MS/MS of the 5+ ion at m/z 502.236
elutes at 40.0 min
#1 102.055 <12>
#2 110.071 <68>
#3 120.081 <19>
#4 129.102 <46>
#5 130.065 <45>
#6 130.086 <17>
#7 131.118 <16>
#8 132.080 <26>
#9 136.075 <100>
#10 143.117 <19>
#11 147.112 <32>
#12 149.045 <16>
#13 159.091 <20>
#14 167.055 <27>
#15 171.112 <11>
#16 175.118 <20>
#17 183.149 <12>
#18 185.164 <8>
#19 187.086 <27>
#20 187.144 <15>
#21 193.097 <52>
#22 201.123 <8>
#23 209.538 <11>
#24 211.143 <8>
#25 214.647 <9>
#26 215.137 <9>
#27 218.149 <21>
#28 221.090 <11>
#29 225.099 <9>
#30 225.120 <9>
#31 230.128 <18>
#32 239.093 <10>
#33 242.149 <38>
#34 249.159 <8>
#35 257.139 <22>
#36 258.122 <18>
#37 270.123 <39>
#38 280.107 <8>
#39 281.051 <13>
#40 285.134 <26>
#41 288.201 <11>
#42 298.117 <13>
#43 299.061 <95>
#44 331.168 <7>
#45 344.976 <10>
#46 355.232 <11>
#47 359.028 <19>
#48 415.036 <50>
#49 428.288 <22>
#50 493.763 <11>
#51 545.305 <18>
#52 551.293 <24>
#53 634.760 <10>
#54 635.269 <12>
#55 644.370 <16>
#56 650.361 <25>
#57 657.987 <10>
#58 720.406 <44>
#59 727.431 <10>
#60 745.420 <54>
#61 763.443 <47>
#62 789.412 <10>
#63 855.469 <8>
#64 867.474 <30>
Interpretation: EWGYASHNGPDHWHELYPIAK (60%)
Measured neutral mass: 2506.144 Da
Matched peaks:
136.075 → Imm-Y
110.071 → Imm-H
129.102 → y1-18
147.112 → y1
428.288 → y4
218.149 → y2
159.091 → Imm-W
130.086 → y1-17
298.117 → b2-18
102.055 → a1
657.987 → y17(3+)
214.647 → y4(2+)
201.123 → y2-17

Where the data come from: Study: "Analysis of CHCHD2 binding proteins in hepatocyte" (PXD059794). Organism of origin: Mus musculus. Sample conditions: material: primary hepatocytes; genotype: overexpression of human CHCHD2 (adenovirus); extract: co-immunoprecipitation eluate. The protease used was trypsin. Spectrometer: Q Exactive HF.